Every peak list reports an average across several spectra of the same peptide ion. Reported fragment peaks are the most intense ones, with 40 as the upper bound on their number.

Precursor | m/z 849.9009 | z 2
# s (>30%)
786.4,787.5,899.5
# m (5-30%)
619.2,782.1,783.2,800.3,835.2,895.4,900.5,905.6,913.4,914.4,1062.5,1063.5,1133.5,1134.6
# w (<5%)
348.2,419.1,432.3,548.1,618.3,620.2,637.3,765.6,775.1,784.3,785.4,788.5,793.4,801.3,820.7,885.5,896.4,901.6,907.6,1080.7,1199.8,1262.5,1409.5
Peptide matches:
- EC(cam)FEAYLPASVAWR - near certain, 99%
Mods: carbamidomethylation on C2 | Molecular formula: C78H111N19O22S | Backbone bonds with an ion: 7 of 13 | Protein's organism: Escherichia coli
Fragment assignments:
- 432.3: y3+
- 618.3: y5+
- 786.4: y7+
- 899.5: y8+
- 1062.5: y9+
- 1133.5: y10+
- 1262.5: y11+
- 637.3: b5+
- 800.3: b6+
- 913.4: b7+
- 419.1: b3-H2O+
- 548.1: b4-H2O+
- 619.2: b5-H2O+
- 895.4: b7-H2O+
- 787.5: y7+ iso1
- 801.3: b6+ iso1
- 896.4: b7-H2O+ iso1
- 900.5: y8+ iso1
- 914.4: b7+ iso1
- 1063.5: y9+ iso1
- 1134.6: y10+ iso1

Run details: Sampled organism(s): Escherichia coli. The spectra were recorded with CID fragmentation. Fragment tolerance: 0.5 m/z.